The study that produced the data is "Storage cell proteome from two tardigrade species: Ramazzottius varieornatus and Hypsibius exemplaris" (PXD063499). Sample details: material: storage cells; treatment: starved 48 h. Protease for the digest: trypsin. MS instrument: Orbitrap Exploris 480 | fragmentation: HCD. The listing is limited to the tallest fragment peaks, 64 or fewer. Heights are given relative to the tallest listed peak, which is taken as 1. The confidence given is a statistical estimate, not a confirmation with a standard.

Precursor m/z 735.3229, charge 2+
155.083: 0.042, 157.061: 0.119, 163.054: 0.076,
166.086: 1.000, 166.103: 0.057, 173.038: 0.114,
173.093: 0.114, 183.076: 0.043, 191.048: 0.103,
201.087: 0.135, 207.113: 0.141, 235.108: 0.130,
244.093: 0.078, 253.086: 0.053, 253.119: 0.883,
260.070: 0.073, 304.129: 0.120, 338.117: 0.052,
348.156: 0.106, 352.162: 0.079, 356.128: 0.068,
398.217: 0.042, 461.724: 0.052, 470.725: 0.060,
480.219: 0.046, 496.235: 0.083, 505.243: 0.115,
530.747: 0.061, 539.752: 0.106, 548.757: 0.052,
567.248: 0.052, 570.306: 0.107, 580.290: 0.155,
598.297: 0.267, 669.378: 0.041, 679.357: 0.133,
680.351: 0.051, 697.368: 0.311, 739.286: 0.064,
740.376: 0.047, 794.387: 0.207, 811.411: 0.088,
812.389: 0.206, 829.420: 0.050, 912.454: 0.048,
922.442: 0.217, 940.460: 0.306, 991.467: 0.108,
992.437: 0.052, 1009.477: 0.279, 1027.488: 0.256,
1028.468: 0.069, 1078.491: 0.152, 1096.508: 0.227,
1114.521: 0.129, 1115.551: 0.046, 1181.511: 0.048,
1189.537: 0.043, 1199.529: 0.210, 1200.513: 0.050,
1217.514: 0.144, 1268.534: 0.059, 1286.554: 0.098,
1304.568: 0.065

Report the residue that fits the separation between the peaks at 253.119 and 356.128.
The separation is 103.009, consistent with cysteine (C) at residue mass 103.009.

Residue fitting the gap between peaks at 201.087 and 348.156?
Between the peaks lies a gap of 147.069, matching phenylalanine (F), for which the residue mass is 147.068.

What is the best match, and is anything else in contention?
EAFLHVDQSSCSF (confident, 99%)

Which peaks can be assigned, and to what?
y(1) at 166.086, y(2) at 253.119, y(3) at 356.128, b(2) at 201.087, b(3) at 348.156, b(5) at 598.297, b(6) at 697.368, b(7) at 812.389, b(8) at 940.460, b(8)²⁺ at 470.725, b(9) at 1027.488, b(10) at 1114.521, b(11) at 1217.514, b(12) at 1304.568, y(2)-H2O at 235.108, y(3)-H2O at 338.117, b(2)-H2O at 183.076, b(5)-H2O at 580.290, b(6)-H2O at 679.357, b(7)-H2O at 794.387, b(8)-H2O at 922.442, b(8)-H2O²⁺ at 461.724, b(9)-H2O at 1009.477, b(9)-H2O²⁺ at 505.243, b(10)-H2O at 1096.508, b(10)-H2O²⁺ at 548.757, b(11)-H2O at 1199.529, b(11)-NH3 at 1200.513, b(12)-H2O at 1286.554, a(2) at 173.093, a(5) at 570.306, a(6) at 669.378, a(8) at 912.454, a(11) at 1189.537, internal SC-CO at 163.054, internal SC-H2O at 173.038, internal SC at 191.048, internal DQ at 244.093, internal HVD at 352.162, internal FLH at 398.217, internal HVDQ at 480.219

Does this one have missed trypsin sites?
None were missed.

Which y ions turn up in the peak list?
y1, y2 and y3.